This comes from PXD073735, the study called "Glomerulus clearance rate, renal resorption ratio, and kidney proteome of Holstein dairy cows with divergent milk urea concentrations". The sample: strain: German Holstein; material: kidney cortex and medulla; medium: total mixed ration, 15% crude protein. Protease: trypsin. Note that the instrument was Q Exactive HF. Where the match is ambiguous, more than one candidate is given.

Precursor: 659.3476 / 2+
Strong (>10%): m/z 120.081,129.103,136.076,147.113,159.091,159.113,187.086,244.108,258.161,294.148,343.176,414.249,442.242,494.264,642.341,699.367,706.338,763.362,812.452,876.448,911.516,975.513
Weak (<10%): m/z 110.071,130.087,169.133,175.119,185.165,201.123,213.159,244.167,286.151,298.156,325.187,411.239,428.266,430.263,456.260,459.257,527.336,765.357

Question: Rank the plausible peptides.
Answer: VGWVLGPDSLM(+15.99)K
Probability correct: 99%

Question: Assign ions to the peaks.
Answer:
y1	147.113
y2	294.148
y4	494.264
y6	706.338
y7	763.362
y8	876.448
y9	975.513
b3	343.176
b4	442.242
y1-17	130.087
y4-64	430.263
y6-64	642.341
y7-64	699.367
y8-64	812.452
y9-64	911.516
a2	129.103
a4	414.249
int. VL-28	185.165
int. SL	201.123
int. VL	213.159
int. GW	244.108
int. GWVL	456.260
W immonium	159.091

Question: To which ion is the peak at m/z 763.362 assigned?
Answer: The peak at m/z 763.362 comes from y7, that is, the last 7 residues (GPDSLMK), charge 1+.

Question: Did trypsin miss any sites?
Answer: None were missed.

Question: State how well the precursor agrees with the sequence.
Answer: +0.6 ppm, based on a calculated m/z of 659.3472.

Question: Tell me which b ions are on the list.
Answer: b3 and b4.